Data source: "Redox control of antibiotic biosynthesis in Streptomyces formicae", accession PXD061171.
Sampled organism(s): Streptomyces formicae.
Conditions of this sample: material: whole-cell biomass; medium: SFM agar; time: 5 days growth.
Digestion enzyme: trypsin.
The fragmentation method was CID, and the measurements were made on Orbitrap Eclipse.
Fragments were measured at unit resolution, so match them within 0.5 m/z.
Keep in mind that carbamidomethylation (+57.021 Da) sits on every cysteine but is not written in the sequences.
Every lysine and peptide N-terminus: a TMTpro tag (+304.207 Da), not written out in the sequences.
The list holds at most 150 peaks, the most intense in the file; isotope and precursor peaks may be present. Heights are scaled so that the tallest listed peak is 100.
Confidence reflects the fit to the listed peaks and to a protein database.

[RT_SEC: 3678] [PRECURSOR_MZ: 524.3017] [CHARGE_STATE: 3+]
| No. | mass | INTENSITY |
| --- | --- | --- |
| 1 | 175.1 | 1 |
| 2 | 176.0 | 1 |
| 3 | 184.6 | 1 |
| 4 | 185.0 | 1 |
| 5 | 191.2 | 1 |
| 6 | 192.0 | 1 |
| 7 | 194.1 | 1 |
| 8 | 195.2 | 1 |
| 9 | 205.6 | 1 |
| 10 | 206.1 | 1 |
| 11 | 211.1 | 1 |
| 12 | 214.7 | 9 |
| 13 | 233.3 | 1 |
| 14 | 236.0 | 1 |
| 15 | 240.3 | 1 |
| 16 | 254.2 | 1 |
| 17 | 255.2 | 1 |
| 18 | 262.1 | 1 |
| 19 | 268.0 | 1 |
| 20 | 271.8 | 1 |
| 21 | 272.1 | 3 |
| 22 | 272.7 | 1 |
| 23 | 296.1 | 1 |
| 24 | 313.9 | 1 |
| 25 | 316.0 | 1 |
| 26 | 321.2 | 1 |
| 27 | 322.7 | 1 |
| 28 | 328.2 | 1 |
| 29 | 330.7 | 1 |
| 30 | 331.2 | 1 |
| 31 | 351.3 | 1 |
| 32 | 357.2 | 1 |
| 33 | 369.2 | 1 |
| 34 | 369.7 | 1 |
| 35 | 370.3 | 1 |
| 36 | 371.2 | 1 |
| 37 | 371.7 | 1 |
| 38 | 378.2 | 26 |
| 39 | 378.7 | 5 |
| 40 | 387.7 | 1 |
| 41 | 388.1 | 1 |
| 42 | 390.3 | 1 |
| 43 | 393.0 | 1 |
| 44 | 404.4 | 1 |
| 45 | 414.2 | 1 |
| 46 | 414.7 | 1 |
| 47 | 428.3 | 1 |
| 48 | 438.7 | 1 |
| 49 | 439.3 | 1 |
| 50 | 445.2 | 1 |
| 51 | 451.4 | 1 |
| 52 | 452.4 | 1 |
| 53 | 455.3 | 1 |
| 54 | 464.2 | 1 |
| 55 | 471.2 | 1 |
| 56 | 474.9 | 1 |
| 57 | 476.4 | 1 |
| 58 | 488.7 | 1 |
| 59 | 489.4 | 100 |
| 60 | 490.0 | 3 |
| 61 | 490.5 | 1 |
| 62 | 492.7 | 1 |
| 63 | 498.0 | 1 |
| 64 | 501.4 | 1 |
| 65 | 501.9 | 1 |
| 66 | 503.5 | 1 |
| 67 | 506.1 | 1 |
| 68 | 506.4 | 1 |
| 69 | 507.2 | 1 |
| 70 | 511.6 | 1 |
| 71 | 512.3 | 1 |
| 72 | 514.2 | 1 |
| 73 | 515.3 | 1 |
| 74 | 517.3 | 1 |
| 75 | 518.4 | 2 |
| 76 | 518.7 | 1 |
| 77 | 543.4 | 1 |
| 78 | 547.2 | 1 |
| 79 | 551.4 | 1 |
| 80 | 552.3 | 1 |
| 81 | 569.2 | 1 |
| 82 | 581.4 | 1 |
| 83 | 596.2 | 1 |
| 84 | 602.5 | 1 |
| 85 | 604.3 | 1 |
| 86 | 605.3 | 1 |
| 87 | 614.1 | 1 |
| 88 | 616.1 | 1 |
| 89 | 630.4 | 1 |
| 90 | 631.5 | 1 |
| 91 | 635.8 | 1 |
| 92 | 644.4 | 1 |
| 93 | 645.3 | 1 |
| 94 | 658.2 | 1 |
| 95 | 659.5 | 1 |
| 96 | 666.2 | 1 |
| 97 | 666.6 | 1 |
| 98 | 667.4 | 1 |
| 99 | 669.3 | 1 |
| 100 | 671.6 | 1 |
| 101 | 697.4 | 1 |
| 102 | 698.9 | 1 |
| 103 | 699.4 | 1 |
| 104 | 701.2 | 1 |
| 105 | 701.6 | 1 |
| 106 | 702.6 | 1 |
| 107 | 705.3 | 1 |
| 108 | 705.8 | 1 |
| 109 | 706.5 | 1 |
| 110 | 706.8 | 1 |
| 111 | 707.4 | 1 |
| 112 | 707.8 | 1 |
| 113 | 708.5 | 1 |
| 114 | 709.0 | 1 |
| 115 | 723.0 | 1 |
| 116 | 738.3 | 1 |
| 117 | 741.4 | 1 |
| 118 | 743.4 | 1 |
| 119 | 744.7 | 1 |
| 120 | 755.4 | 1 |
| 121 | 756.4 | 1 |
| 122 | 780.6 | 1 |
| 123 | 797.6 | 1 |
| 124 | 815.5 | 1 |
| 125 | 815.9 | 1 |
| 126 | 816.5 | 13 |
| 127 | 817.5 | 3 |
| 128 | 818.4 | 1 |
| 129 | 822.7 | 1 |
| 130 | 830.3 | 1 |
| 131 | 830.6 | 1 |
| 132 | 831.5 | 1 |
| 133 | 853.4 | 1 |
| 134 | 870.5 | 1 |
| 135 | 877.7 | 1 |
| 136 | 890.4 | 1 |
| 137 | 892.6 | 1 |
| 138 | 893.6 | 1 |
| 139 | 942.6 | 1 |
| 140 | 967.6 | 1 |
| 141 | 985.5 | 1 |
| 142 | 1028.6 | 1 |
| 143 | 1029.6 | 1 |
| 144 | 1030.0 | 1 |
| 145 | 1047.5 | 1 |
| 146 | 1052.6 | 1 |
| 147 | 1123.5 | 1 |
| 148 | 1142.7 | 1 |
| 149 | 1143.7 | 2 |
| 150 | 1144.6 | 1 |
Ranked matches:
#1 VLLADPDDPRR, 0.90
Mass error: +2.1 ppm | Matched intensity: 77% | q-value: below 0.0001 | Protein match: Putative secreted alkaline phosphatase (KY5_0421, A0A291Q135) | Position in protein: 118-128 | Residues the ladder does not order: V1-D5, P6-D7, P9-R11
Peak annotations: 214.7 y3(2+), 272.1 y4(2+), 378.2 y6(2+), 489.4 a2, 518.4 p-18(3+), 816.5 b5, 817.5 b5+i, 1143.7 b8, 1144.6 b8+i